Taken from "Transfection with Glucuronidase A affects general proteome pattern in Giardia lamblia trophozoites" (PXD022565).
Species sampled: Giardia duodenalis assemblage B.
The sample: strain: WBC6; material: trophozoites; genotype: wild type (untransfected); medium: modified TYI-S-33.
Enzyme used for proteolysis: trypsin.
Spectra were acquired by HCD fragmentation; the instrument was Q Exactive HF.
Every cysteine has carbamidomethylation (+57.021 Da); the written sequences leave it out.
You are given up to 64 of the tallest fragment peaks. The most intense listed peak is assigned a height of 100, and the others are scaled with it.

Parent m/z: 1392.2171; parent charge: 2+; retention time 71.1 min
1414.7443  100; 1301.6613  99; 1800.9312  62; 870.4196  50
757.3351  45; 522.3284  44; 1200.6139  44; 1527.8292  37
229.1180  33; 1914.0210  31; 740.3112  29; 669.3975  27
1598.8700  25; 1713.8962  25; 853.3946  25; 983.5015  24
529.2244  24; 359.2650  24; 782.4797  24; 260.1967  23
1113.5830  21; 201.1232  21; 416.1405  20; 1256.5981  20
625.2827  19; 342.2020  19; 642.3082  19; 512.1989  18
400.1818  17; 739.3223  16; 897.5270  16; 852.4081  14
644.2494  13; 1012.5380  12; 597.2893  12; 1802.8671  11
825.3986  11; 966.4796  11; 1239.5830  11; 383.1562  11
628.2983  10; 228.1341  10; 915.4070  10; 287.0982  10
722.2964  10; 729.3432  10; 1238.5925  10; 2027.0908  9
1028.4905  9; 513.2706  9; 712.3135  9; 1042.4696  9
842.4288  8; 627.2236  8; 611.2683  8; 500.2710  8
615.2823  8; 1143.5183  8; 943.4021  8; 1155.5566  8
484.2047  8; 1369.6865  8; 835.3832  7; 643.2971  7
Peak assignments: 1414.7443 -> y12 | 1301.6613 -> y11 | 1800.9312 -> y16 | 870.4196 -> b8 | 757.3351 -> b7 | 522.3284 -> y4 | 1200.6139 -> y10 | 1527.8292 -> y13 | 229.1180 -> b2 | 1914.0210 -> y17 | 740.3112 -> b7-NH3 | 669.3975 -> y5 | 1598.8700 -> y14 | 1713.8962 -> y15 | 853.3946 -> b8-NH3 | 983.5015 -> b9 | 359.2650 -> y3 | 782.4797 -> y6 | 260.1967 -> y2 | 1113.5830 -> y9 | 201.1232 -> a2 | 416.1405 -> internal NGDE | 1256.5981 -> b12 | 342.2020 -> b3 | 400.1818 -> internal INGD | 739.3223 -> b7-H2O | 852.4081 -> b8-H2O | 1012.5380 -> y8 | 966.4796 -> b9-NH3 | 1239.5830 -> b12-NH3 | 628.2983 -> b6 | 228.1341 -> internal IN | 287.0982 -> internal NGD | 729.3432 -> a7 | 1238.5925 -> b12-H2O | 2027.0908 -> y18 | 513.2706 -> b5 | 842.4288 -> a8 | 611.2683 -> b6-NH3 | 1369.6865 -> b13
Ranked matches:
1. DIINGDELLSDAIITSTDDLFYVIK, probability 99%
Modifications: none | Elemental formula: C125H199N27O44 | Bonds covered: 20 of 24 | Residues the ladder does not order: D1-I2, N4-G5, I24-K25